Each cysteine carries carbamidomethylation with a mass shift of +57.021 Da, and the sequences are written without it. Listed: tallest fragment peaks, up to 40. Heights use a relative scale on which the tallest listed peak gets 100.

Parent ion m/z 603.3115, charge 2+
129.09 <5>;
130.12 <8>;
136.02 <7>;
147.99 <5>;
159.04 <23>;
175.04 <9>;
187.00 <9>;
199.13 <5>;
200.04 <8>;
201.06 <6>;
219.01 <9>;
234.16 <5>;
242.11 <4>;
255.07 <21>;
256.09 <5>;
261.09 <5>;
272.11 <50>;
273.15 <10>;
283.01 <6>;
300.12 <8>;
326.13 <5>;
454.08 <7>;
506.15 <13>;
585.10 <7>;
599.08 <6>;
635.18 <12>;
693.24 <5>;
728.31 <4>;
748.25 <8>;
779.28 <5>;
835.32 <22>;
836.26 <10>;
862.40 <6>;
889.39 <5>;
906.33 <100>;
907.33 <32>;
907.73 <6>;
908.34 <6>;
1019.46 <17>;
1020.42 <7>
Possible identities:
1. WIASLETTER	near certain
Explained intensity: 59%
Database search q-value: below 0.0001
Source protein: DNA mismatch repair protein MutS (mutS, Q10YG4)
Position in protein: 496-505
Order not shown by the fragments: T7-E9
Annotated peaks:
y1	175.04
y4	506.15
y5	635.18
y6	748.25
y7	835.32
y8	906.33
y9	1019.46
b2	300.12
y8-NH3	889.39
a2	272.11
y7 iso1	836.26
y8 iso1	907.33
y9 iso1	1020.42

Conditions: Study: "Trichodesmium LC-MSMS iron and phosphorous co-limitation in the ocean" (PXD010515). Sample: Trichodesmium erythraeum IMS101. Sample conditions: strain: IMS101. Proteolysis: trypsin. Instrument: Orbitrap Fusion. Fragment m/z values are accurate only to about 0.5.